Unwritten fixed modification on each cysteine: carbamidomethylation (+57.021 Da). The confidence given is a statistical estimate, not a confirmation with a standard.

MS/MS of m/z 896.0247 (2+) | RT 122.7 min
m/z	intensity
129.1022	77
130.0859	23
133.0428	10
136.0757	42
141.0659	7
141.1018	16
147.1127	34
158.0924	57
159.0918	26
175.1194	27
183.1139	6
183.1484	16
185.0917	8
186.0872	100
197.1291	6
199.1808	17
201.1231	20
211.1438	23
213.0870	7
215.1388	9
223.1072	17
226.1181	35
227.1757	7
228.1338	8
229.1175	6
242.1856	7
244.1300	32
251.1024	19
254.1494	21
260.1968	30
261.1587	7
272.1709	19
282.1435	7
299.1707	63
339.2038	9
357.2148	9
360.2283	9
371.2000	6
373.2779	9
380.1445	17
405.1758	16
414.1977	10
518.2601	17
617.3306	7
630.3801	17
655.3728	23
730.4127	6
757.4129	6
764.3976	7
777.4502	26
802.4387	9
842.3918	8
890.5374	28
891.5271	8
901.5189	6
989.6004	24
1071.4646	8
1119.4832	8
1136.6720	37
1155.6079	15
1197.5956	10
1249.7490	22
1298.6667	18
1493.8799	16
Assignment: NAIDKLFVLFGAEILK, probability 99%
PTMs: none
Molecular formula: C86H139N19O22
Monoisotopic mass: 1790.0342 Da
Error: +0.4 ppm
Intensity explained: 60%
Bonds covered: 12 of 15
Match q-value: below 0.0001
Source protein: Transaldolase (TALDO1, P37837)
Species: Homo sapiens
Observed mass: 1790.035 Da
Peak annotations:
* 186.0872 = b2
* 129.1022 = y1-H2O
* 299.1707 = b3
* 158.0924 = a2
* 1136.6720 = y10
* 147.1127 = y1
* 244.1300 = internal DK
* 260.1968 = y2
* 890.5374 = y8
* 777.4502 = y7
* 989.6004 = y9
* 130.0859 = y1-NH3
* 655.3728 = b6
* 1249.7490 = y11
* 201.1231 = internal ID-CO
* 630.3801 = y6
* 199.1808 = internal IL-CO
* 405.1758 = internal FGAE
* 414.1977 = b4
* 373.2779 = y3
* 802.4387 = b7
* 357.2148 = internal IDK
* 360.2283 = internal LFV
* 282.1435 = b3-NH3
* 242.1856 = y2-H2O
* 227.1757 = internal IL
* 261.1587 = internal LF
* 901.5189 = b8
* 229.1175 = internal ID

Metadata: The sample derives from Homo sapiens. The sample: strain: SW1710; material: cultured cells; genotype: HDAC5 overexpression (lentiviral); health: urothelial carcinoma; medium: DMEM GlutaMAX with 10% fetal calf serum. Enzyme: trypsin. Instrument = Q Exactive; fragmentation = HCD.